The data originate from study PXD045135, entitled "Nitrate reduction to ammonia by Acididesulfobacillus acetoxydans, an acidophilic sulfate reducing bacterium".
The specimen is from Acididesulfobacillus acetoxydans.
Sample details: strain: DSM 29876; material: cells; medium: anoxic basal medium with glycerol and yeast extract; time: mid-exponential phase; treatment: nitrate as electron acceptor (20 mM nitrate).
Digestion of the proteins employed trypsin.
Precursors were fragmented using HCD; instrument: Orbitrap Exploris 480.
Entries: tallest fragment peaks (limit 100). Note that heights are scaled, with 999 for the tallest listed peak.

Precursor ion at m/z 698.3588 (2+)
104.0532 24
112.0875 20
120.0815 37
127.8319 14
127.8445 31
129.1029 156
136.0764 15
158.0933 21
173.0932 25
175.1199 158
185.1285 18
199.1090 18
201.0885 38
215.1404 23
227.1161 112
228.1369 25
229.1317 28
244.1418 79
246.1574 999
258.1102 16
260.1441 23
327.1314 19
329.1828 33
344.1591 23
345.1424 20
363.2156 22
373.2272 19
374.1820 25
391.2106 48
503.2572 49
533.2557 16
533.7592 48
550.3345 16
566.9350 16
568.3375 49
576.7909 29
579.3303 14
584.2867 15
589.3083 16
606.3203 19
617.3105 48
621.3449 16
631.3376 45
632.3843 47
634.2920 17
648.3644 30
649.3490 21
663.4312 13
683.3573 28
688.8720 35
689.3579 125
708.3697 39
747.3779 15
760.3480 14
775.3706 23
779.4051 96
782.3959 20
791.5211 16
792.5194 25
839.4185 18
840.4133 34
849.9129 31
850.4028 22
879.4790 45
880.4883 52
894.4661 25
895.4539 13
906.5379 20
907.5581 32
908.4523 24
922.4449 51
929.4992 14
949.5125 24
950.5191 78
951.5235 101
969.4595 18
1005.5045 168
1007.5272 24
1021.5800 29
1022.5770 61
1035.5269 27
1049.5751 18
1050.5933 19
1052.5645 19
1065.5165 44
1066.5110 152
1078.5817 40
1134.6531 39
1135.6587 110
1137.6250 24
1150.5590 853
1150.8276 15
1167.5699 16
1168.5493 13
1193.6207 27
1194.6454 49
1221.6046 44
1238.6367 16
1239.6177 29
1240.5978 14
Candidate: SRFPEASFIDAR
Assignment confidence: confident, 99%
Also possible: n/a
Modifications: none
Calculated mass: 1394.6943 Da
Backbone bonds with an ion: 10 of 11
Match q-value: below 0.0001
Taxon: Acididesulfobacillus acetoxydans
Residues the ladder does not order: S1-R2
Assigned peaks:
y1	175.1199
y2	246.1574
y5	621.3449
y6	708.3697
y7	779.4051
y8	908.4523
y9	1005.5045
y9^2+	503.2572
y10^2+	576.7909
b2	244.1418
b3	391.2106
b5	617.3105
b7	775.3706
b8	922.4449
b9	1035.5269
b10	1150.5590
b11	1221.6046
y1-NH3	158.0933
y2-NH3	229.1317
y3-NH3	344.1591
b2-NH3	227.1161
b3-NH3	374.1820
a3	363.2156
a5	589.3083
a7	747.3779
precursor-H2O^2+	689.3579
int. EA-CO	173.0932
int. EA	201.0885
imm. R-NH3	112.0875
imm. F	120.0815
Probable second peptide in the scan: MKLDDKLYLVR/2 at m/z 697.40, with b2 260.1441, b3 373.2272, y4 550.3345, y6 791.5211, b8 1007.5272, y8 1021.5800, y9 1134.6531